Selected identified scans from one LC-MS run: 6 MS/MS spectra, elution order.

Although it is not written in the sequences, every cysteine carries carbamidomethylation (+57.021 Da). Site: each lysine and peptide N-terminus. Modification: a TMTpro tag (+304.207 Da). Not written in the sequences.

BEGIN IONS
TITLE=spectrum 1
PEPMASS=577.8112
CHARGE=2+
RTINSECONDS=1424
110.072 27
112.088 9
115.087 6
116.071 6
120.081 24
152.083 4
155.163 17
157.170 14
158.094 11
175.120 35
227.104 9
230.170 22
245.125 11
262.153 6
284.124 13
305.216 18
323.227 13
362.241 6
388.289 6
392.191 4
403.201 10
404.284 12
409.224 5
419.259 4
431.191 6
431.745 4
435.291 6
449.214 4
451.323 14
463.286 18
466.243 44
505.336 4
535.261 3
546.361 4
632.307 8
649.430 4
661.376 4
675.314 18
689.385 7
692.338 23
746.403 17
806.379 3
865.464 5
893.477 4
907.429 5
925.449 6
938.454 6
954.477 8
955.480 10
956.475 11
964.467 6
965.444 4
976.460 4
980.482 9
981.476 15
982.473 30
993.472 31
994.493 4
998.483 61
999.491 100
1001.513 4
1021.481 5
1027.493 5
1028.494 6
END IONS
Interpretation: GTPEGFSR (high)
Chemical formula: C44[13C]7H80N12[15N]2O16 | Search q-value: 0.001
Assignments: 112.088 [imm R-17]; 120.081 [imm F]; 158.094 [y1-17]; 175.120 [y1]; 245.125 [y2-17]; 262.153 [y2]; 284.124 [int PEG]; 305.216 [intact tag]; 362.241 [b1]; 392.191 [y3-17]; 409.224 [y3]; 431.191 [int PEGF]; 435.291 [a2]; 449.214 [y4-17]; 463.286 [b2]; 466.243 [y4]; 675.314 [y6-17]; 689.385 [b4]; 692.338 [y6]; 746.403 [b5]; 893.477 [b6]

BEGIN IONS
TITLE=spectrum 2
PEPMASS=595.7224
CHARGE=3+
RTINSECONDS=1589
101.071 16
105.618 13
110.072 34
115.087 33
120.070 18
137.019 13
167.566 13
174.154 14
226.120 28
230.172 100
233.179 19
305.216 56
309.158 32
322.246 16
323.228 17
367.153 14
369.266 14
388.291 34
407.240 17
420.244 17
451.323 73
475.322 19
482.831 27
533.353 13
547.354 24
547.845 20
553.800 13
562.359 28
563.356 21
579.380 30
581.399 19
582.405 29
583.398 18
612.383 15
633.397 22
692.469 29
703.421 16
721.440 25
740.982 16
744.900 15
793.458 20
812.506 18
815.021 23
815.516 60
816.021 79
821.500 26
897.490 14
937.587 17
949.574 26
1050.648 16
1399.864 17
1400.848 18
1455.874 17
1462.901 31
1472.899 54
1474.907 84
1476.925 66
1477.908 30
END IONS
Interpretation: KVQELQK (high)
Chemical formula: C62[13C]21H144N14[15N]6O21 | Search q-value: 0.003
Assignments: 101.071 [imm Q]; 305.216 [intact tag]; 369.266 [b1(2+)]; 451.323 [y1]; 482.831 [b3(2+)]; 547.354 [b4(2+)]; 562.359 [y2-17]; 579.380 [y2]; 692.469 [y3]; 821.500 [y4]; 949.574 [y5]

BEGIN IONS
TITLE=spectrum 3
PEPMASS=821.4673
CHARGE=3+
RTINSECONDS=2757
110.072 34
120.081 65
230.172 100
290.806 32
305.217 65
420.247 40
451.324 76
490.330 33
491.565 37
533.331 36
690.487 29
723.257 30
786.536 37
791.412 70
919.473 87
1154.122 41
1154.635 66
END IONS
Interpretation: DLEEQIETEMGKK (fairly high)
Chemical formula: C88[13C]21H183N19[15N]6O35S | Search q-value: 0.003
Assignments: 305.217 [intact tag]; 420.247 [b1]; 451.324 [y1]; 533.331 [b2]; 791.412 [b4]; 919.473 [b5]

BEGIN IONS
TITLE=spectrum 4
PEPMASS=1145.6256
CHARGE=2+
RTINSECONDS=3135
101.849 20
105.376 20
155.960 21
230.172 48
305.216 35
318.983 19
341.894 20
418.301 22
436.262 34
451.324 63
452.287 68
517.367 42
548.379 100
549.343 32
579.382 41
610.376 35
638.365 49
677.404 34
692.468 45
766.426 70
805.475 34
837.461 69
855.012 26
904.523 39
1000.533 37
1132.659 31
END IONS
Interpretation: FWQAYPSAEDVLQK (high)
Chemical formula: C95[13C]14H162N20[15N]4O29 | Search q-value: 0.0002
Assignments: 305.216 [intact tag]; 451.324 [y1]; 452.287 [b1]; 579.382 [y2]; 610.376 [a2]; 638.365 [b2]; 692.468 [y3]; 766.426 [b3]; 837.461 [b4]; 1000.533 [b5]

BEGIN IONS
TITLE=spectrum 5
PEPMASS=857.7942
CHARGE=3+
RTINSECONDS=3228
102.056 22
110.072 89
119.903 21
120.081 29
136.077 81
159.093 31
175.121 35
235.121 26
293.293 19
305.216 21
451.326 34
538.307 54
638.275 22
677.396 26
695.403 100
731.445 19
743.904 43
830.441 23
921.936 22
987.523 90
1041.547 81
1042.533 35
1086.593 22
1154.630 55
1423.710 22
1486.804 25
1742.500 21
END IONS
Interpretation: GVSFYEVPPHLFAVADTVYR (fairly high)
Chemical formula: C116[13C]7H180N26[15N]2O32 | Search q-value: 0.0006
Assignments: 102.056 [imm E]; 110.072 [imm H]; 120.081 [imm F]; 136.077 [imm Y]; 175.121 [y1]; 235.121 [int PH]; 305.216 [intact tag]; 538.307 [y4]; 677.396 [b4-18]; 987.523 [b6]; 1041.547 [y9]; 1086.593 [b7]; 1154.630 [y10]

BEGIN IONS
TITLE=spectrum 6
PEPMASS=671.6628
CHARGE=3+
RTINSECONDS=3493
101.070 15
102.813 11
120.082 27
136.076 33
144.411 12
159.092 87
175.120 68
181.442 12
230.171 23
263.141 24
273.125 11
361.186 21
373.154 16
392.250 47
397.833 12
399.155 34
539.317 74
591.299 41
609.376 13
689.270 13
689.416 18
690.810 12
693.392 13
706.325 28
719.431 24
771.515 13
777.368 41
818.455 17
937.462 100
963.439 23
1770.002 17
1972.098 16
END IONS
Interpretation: SFPGEDIWADVMADR (high)
Chemical formula: C83[13C]7H134N20[15N]2O28S | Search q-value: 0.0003
Assignments: 120.082 [imm F]; 159.092 [imm W]; 175.120 [y1]; 273.125 [y2-17]; 361.186 [y3]; 373.154 [int WAD]; 392.250 [b1]; 399.155 [int PGED]; 539.317 [b2]; 591.299 [y5]; 693.392 [b4]; 706.325 [y6]; 777.368 [y7]; 937.462 [b6]; 963.439 [y8]

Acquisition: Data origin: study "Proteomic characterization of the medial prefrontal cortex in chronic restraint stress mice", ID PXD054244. The origin of the sample is Mus musculus. Sample details: material: medial prefrontal cortex. The digest was prepared with trypsin. Data were collected on Orbitrap Fusion Lumos.